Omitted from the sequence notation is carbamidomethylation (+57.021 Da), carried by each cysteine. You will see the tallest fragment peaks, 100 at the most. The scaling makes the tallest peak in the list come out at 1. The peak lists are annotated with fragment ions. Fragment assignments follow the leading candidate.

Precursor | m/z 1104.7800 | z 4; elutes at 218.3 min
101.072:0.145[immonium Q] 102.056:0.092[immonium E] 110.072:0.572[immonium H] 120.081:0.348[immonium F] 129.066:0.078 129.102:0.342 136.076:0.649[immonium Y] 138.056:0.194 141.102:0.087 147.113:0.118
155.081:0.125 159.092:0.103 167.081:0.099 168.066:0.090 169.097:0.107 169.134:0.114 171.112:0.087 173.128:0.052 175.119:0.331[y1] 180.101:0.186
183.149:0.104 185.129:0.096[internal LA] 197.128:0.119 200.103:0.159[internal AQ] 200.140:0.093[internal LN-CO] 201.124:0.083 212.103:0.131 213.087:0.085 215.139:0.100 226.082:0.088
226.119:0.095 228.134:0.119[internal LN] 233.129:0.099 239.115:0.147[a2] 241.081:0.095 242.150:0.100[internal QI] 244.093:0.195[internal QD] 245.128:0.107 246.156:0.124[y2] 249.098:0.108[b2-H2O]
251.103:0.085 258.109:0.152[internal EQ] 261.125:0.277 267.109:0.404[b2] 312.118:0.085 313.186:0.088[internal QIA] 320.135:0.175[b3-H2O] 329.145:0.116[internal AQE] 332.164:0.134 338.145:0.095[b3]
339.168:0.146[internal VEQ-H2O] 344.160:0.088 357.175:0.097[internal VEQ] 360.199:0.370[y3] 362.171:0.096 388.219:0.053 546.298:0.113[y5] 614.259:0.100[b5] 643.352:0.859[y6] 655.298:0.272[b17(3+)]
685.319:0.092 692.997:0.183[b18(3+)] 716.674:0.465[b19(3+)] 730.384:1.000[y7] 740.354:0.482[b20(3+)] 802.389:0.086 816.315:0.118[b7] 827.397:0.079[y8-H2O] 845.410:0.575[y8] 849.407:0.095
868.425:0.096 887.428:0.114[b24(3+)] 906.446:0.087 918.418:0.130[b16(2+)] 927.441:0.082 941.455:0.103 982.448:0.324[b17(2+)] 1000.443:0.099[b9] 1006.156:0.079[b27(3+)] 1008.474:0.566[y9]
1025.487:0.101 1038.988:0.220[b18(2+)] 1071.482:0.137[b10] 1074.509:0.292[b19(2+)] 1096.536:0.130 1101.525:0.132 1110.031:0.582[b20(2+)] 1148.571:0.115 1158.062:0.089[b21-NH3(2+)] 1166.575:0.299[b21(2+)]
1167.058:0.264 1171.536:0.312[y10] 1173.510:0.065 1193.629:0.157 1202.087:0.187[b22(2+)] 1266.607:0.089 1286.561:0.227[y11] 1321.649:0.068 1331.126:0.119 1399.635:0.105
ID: HEAFESDLAAHQDRVEQIAAIAQELNELDYYDSPSVNAR at M+1
Estimated probability: 0.75
Could also be: HEAFESDLAAHQDRVEQIAAIAQ(+0.98)ELNELDYYDSPSVNAR (0.15)
From protein: Alpha-actinin-1 (ACTN1, P12814); Taxon: Homo sapiens

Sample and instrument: The sample derives from Homo sapiens. Proteolysis: trypsin. Note that fragmentation was by HCD.